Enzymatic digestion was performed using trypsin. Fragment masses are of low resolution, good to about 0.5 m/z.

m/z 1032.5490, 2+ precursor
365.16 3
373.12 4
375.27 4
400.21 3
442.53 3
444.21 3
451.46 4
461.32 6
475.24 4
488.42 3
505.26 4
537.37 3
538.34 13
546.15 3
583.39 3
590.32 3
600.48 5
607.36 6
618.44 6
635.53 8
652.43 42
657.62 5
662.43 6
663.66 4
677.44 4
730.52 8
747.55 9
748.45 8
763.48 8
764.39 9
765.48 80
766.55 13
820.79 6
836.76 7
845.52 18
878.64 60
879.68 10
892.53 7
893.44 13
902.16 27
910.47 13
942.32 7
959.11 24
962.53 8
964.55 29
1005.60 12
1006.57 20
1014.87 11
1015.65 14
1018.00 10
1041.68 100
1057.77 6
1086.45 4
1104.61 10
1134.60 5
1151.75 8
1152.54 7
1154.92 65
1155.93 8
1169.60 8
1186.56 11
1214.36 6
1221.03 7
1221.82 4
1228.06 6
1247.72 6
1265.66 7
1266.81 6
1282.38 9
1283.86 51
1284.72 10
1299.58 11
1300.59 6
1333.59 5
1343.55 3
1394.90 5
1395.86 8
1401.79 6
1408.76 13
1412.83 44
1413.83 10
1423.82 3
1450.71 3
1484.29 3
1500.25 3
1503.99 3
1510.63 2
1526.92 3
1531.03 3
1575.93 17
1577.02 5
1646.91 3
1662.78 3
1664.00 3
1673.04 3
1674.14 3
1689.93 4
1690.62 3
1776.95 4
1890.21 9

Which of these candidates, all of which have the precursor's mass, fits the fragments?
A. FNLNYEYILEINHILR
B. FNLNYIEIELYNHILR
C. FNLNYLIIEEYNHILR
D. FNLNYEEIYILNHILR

The answer is D.

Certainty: almost certain, 99%
Peaks accounted for: 1041.68 y8 | 765.48 y6 | 1154.92 y9 | 878.64 y7 | 1283.86 y10 | 1412.83 y11 | 652.43 y5 | 902.16 y14++ | 959.11 y15++ | 1006.57 b8-NH3 | 845.52 y13++ | 1575.93 y12 | 893.44 b7-NH3 | 538.34 y4 | 910.47 b7 | 766.55 y6 isotope | 1005.60 b8-H2O | 1299.58 b10 | 1186.56 b9 | 1284.72 y10 isotope | 1413.83 y11 isotope | 879.68 y7 isotope | 747.55 y6-H2O | 764.39 b6-NH3 | 1395.86 y11-NH3 | 1155.93 y9 isotope | 763.48 b6-H2O | 1169.60 b9-NH3 | 892.53 b7-H2O | 461.32 a4 | 1300.59 b10 isotope | 1577.02 y12 isotope | 1776.95 b14 | 375.27 b3 | 1689.93 y13 | 1646.91 b13-NH3 | 1526.92 b12